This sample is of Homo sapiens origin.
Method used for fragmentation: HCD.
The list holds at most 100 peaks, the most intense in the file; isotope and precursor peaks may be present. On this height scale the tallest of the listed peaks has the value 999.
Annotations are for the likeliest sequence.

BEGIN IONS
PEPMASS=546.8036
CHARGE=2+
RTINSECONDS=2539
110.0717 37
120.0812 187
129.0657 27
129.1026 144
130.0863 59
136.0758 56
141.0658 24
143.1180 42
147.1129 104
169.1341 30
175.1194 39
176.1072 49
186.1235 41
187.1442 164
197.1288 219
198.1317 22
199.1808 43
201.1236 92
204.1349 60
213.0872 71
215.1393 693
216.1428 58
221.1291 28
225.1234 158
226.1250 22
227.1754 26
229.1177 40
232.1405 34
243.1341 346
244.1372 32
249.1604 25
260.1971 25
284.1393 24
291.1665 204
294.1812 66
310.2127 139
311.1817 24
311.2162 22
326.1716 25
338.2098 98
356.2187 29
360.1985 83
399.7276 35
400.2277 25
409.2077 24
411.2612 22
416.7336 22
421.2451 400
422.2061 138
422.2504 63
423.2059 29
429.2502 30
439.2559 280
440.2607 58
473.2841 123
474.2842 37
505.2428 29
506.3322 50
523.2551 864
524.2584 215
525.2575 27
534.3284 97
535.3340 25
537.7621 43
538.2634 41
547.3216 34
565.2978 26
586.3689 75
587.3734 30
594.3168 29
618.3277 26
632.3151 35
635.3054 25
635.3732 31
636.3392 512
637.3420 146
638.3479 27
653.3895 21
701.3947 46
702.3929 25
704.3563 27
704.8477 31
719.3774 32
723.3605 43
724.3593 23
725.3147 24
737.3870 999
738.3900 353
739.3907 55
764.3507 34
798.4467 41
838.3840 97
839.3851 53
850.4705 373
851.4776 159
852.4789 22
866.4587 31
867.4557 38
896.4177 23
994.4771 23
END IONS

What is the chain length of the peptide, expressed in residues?
Peptide length = 10 residues.

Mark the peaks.
y7 737.39
y5 523.26
a2 215.14
y6 636.34
y8 850.47
y7 M+1 738.39
b2 243.13
b4-H2O 439.26
y5 M+1 524.26
y3 291.17
y8 M+1 851.48
b2-H2O 225.12
y6 M+1 637.34
y1-H2O 129.10
y4 422.21
y1 147.11
b3-H2O 338.21
y2 204.13
y1-NH3 130.09
b4-H2O M+1 440.26
a2 M+1 216.14
y7 M+2 739.39
internal LI-CO 199.18
y2-H2O 186.12
b2 M+1 244.14
y7-H2O 719.38
y5-H2O 505.24
y4 M+1 423.21
b3 356.22
y5 M+2 525.26
y6 M+2 638.35
internal LI 227.18
y6-H2O 618.33
y8 M+2 852.48
y8-H2O++ 416.73
b2-H2O M+1 226.13
b6-H2O 653.39

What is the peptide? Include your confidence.
ELITITMSGK
Assignment confidence: confident, 99%
Runners-up: n/a

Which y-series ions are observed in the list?
y1, y2, y3, y4, y5, y6, y7 and y8.

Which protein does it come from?
Solute carrier family 15 member 1 (SLC15A1, P46059), residues 496 to 505.

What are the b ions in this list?
b2 and b3.

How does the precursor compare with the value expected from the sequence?
By calculation the m/z is 546.8021, which means an error of +2.7 ppm.